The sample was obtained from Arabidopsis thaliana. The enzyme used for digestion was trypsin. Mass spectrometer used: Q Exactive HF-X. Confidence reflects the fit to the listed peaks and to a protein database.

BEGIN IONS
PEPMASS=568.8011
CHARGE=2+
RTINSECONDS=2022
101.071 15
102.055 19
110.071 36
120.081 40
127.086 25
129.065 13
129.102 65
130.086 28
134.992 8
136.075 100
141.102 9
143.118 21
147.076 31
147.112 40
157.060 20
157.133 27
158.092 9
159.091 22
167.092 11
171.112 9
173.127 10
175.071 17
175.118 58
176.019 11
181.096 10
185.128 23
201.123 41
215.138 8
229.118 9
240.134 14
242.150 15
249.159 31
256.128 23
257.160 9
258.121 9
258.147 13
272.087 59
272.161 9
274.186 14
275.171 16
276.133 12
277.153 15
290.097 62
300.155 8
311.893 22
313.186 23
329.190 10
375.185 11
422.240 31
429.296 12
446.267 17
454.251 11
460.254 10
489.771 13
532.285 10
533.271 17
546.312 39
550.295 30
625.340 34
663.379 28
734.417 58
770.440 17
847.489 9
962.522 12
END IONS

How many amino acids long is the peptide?
It has 10 residues.

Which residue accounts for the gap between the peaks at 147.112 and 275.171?
The gap is 128.059, which matches glutamine (Q), residue mass 128.059.

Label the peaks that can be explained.
Q immonium: 101.071
F immonium: 120.081
y1-H2O: 129.102
y1-NH3: 130.086
a2: 147.076
y1: 147.112
b2-H2O: 157.060
b2: 175.071
y2-H2O: 257.160
y2-NH3: 258.147
b3-H2O: 272.087
y2: 275.171
b3: 290.097
internal DIA: 300.155
internal AIQ: 313.186
y3: 422.240
internal AIQF: 460.254
y4-H2O: 532.285
y4-NH3: 533.271
y4: 550.295
y5: 663.379
y6: 734.417
y8: 962.522

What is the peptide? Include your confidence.
1. SSDIAIQFQK 99%